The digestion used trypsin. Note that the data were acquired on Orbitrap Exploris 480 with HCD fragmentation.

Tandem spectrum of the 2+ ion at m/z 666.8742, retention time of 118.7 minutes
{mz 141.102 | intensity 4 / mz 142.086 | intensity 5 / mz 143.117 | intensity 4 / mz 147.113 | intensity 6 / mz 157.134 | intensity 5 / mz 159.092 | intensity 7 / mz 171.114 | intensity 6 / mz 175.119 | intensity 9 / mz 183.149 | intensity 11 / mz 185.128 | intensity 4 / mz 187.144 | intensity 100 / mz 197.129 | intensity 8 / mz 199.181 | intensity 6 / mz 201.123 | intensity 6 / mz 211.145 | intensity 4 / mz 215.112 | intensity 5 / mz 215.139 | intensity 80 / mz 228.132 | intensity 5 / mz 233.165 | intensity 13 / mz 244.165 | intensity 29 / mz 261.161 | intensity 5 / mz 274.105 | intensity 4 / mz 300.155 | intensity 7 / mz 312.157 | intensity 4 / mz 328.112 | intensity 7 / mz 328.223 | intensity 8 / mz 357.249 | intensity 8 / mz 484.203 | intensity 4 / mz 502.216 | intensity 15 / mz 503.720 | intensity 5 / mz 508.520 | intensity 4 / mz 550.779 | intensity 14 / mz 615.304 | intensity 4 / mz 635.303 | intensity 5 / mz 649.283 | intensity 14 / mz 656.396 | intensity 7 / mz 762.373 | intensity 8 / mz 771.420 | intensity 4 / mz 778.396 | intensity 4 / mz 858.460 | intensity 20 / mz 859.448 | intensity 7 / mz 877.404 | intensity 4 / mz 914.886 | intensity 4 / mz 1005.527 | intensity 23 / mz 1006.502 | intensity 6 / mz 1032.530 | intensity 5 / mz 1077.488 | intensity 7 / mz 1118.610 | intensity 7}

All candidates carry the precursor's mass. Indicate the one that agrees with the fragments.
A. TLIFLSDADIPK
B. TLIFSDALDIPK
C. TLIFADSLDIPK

Option: B; peptide: TLIFSDALDIPK. For the b and y ions, the match counts are 8 for A, 10 for B and 8 for C.

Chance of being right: 0.99
Identified fragments: y1+ 147.113, internal AL-CO 157.134, internal IP-CO 183.149, internal AL 185.128, a2+ 187.144, b2-H2O+ 197.129, internal IP 211.145, b2+ 215.139, internal IF-CO 233.165, y2+ 244.165, internal IF 261.161, internal SDA 274.105, internal DAL 300.155, b3+ 328.223, y3+ 357.249, y6+ 656.396, y7+ 771.420, y8+ 858.460, y9+ 1005.527, y10+ 1118.610